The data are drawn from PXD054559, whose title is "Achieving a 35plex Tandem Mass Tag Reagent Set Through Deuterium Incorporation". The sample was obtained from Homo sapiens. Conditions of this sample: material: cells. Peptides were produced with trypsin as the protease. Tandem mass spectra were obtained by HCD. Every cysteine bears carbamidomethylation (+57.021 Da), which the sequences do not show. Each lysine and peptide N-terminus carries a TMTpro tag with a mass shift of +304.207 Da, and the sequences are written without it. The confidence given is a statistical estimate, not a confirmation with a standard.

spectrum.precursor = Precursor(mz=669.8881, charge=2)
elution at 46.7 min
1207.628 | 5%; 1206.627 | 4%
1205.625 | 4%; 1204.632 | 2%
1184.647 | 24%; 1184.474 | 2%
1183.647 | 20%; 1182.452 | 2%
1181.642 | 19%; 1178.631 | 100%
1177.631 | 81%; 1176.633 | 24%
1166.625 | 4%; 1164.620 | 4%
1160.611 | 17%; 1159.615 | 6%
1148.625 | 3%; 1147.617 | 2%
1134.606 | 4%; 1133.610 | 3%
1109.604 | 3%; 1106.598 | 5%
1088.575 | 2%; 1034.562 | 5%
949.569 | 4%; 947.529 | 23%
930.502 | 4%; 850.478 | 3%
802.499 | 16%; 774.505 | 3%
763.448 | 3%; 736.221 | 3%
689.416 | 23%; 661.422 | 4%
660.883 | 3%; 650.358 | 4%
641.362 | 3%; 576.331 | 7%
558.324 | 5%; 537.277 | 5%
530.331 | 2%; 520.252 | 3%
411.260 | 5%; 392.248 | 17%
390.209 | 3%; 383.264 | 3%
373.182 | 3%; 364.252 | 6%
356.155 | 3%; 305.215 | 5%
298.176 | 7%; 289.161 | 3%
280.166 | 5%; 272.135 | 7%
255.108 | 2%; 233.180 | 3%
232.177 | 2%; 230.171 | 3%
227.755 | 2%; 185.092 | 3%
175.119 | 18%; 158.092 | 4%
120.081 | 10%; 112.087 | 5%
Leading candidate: SPSLIFTNR
Certainty: 99%
Modifications: only the fixed ones
Molecular formula: C54[13C]7H100N14[15N]2O17
Bond coverage: 8 of 8
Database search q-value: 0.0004
Order not fixed by the main ion series: none
Annotated peaks:
1207.628 | 5% ?; 1206.627 | 4% ?
1205.625 | 4% ?; 1204.632 | 2% ?
1184.647 | 24% ?; 1184.474 | 2% ?
1183.647 | 20% ?; 1182.452 | 2% ?
1181.642 | 19% ?; 1178.631 | 100% ?
1177.631 | 81% ?; 1176.633 | 24% ?
1166.625 | 4% ?; 1164.620 | 4% ?
1160.611 | 17% ?; 1159.615 | 6% ?
1148.625 | 3% ?; 1147.617 | 2% ?
1134.606 | 4% ?; 1133.610 | 3% ?
1109.604 | 3% ?; 1106.598 | 5% ?
1088.575 | 2% ?; 1034.562 | 5% ?
949.569 | 4% b6; 947.529 | 23% y8
930.502 | 4% y8-NH3; 850.478 | 3% y7
802.499 | 16% b5; 774.505 | 3% a5
763.448 | 3% y6; 736.221 | 3% ?
689.416 | 23% b4; 661.422 | 4% a4
660.883 | 3% parent-H2O(2+); 650.358 | 4% y5
641.362 | 3% ?; 576.331 | 7% b3
558.324 | 5% b3-H2O; 537.277 | 5% y4
530.331 | 2% ?; 520.252 | 3% y4-NH3
411.260 | 5% internal PSLI; 392.248 | 17% b1
390.209 | 3% y3; 383.264 | 3% ?
373.182 | 3% y3-NH3; 364.252 | 6% a1
356.155 | 3% ?; 305.215 | 5% intact tag
298.176 | 7% internal PSL; 289.161 | 3% y2
280.166 | 5% internal PSL-H2O; 272.135 | 7% y2-NH3
255.108 | 2% ?; 233.180 | 3% ?
232.177 | 2% ?; 230.171 | 3% ?
227.755 | 2% ?; 185.092 | 3% ?
175.119 | 18% y1; 158.092 | 4% y1-NH3
120.081 | 10% immonium F; 112.087 | 5% immonium R-NH3